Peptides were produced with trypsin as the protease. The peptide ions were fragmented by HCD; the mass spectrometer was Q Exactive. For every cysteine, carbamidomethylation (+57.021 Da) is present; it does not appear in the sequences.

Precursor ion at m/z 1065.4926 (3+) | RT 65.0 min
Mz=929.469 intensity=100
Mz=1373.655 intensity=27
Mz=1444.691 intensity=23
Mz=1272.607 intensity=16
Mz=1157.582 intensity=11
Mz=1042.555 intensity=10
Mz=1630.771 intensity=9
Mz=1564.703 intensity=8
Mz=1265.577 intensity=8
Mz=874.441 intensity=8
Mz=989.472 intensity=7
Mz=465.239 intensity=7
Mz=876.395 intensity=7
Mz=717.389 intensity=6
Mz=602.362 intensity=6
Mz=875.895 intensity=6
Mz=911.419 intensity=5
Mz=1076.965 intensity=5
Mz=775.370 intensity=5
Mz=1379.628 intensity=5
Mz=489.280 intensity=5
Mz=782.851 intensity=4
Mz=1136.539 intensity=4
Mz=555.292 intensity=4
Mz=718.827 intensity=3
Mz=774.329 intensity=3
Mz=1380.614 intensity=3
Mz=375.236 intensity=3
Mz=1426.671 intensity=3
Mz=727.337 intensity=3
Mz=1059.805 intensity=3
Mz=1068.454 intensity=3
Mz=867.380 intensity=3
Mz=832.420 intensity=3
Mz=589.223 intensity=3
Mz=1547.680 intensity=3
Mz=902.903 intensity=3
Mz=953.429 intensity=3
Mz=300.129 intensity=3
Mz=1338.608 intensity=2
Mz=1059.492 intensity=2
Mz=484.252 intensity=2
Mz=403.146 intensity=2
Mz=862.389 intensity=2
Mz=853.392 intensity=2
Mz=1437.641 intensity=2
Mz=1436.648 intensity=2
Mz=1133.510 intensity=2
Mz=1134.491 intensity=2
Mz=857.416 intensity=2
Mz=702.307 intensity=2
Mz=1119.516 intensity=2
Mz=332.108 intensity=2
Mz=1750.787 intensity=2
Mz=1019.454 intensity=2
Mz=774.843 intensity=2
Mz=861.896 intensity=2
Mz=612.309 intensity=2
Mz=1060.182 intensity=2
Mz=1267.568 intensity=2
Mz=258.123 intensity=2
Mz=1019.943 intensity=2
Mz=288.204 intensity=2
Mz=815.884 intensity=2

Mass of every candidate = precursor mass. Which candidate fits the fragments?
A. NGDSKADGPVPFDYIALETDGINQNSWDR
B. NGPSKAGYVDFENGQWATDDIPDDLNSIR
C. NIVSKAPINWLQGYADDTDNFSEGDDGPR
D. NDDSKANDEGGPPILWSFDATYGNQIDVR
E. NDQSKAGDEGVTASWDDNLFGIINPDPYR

Option B.

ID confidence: 99%
Marked peaks:
258.123	internal-WA
288.204	y2
300.129	internal-NGQ
332.108	internal-TDD
375.236	y3
403.146	internal-ATDD
465.239	y8++
484.252	b5
489.280	y4
555.292	b6
602.362	y5
612.309	b7
717.389	y6
718.827	b14++
775.370	b8
782.851	b15++
815.884	y14++
832.420	y7
857.416	b9-NH3
867.380	b16-NH3++
874.441	b9
875.895	b16++
876.395	b16++ isotope
902.903	b17-NH3++
911.419	b17++
929.469	y8
953.429	b18-NH3++
989.472	b10
1019.454	b19++
1042.555	y9
1059.492	parent-H2O+++
1068.454	b20-NH3++
1076.965	b20++
1119.516	b11-NH3
1133.510	b21++
1136.539	b11
1157.582	y10
1265.577	b12
1272.607	y11
1373.655	y12
1379.628	b13
1426.671	y13-H2O
1436.648	b14
1437.641	b14 isotope
1444.691	y13
1547.680	b15-NH3
1564.703	b15
1630.771	y14
1750.787	b16